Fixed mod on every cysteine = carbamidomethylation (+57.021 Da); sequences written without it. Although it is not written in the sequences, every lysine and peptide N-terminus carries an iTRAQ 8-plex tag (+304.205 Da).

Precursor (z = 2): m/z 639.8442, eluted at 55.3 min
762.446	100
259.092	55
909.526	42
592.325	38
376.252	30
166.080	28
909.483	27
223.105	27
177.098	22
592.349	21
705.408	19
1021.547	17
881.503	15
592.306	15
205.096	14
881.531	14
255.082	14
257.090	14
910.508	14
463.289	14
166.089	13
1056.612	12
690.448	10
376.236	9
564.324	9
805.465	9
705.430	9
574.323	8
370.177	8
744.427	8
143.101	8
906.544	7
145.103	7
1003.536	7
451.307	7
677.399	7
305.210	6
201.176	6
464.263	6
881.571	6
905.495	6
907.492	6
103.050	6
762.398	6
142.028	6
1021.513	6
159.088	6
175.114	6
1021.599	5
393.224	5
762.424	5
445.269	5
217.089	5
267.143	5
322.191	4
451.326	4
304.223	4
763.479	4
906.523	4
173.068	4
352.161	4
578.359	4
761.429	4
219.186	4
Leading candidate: ASELGFFGF
Conf.: 99%
Modifications: only the fixed ones; Formula: C55[13C]7H87N12[15N]O16; Calculated mass: 1277.6599 Da; Matched intensity: 30%; Cleavages seen: 8 of 8; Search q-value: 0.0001; Measured neutral mass: 1277.674 Da
Peaks accounted for: 166.089 y1, 223.105 y2, 370.177 y3, 376.252 b1, 463.289 b2, 592.325 b3, 705.408 b4, 762.424 b5, 909.483 b6, 205.096 y2-H2O, 445.269 b2-H2O, 574.323 b3-H2O, 744.427 b5-H2O, 564.324 a3, 881.503 a6, 305.210 whole tag

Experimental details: Taxonomy: Arachis hypogaea. Sample conditions: run type: fraction series; material: shell; extract: high-pH reversed-phase peptide fraction; itraq channels: mixed treatment conditions. Peptides were generated by digestion with trypsin. Acquisition instrument: TripleTOF 5600.